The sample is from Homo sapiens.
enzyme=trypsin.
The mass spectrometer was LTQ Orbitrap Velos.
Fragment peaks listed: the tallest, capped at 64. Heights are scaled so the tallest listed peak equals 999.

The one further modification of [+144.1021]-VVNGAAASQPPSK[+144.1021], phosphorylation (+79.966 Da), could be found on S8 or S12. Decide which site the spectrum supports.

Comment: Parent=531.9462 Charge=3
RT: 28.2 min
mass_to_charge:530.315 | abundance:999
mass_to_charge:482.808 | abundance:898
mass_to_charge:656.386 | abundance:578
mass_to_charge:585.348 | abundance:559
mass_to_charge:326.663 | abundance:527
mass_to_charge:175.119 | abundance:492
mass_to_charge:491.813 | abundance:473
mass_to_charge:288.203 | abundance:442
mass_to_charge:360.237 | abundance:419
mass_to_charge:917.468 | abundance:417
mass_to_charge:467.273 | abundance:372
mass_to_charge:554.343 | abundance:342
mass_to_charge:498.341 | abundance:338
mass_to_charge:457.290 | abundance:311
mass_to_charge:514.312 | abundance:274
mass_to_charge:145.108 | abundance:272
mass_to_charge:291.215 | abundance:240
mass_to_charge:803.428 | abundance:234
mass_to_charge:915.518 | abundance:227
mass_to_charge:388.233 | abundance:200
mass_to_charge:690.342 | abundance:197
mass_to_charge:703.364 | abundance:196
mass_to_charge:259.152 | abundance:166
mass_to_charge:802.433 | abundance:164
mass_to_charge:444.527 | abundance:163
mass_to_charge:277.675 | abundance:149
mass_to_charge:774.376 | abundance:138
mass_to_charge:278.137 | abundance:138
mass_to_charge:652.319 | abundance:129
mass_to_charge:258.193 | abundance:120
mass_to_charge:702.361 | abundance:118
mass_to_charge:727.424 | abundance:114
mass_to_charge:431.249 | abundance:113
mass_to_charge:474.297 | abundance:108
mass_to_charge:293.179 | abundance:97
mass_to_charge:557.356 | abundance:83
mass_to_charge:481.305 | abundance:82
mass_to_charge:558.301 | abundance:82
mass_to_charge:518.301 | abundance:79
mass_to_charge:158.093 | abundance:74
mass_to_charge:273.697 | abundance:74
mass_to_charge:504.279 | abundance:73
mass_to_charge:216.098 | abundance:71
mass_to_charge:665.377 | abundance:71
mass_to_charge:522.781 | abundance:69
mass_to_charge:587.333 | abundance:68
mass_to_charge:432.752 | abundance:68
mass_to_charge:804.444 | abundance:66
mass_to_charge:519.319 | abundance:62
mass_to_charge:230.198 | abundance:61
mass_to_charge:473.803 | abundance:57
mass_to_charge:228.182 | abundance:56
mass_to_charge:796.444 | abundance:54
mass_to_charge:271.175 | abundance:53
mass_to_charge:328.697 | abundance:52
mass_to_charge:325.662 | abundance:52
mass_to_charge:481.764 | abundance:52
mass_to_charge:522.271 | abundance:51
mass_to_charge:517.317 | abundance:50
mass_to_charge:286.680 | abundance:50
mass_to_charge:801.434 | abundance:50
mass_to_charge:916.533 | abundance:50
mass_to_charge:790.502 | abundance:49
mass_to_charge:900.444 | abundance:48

Localization to S12 is in line with y3 2+ at 278.137, y4 2+ at 326.663 and y4 at 652.319; localization to S8 is not. The answer is S12, corresponding to [+144.1021]-VVNGAAASQPPS[+79.9663]K[+144.1021].

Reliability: very strong
Fragment ions:
| m/z | ion |
|---|---|
| 291.215 | y1 |
| 278.137 | y3 2+ |
| 652.319 | y4 |
| 326.663 | y4 2+ |
| 457.290 | b3 |
| 514.312 | b4 |
| 585.348 | b5 |
| 656.386 | b6 |
| 727.424 | b7 |
| 360.237 | y2-H3PO4 |
| 554.343 | y4-H3PO4 |
| 277.675 | y4-H3PO4 2+ |
| 796.444 | b8-H2O |
| 557.356 | a5 |
| 145.108 | tag ion |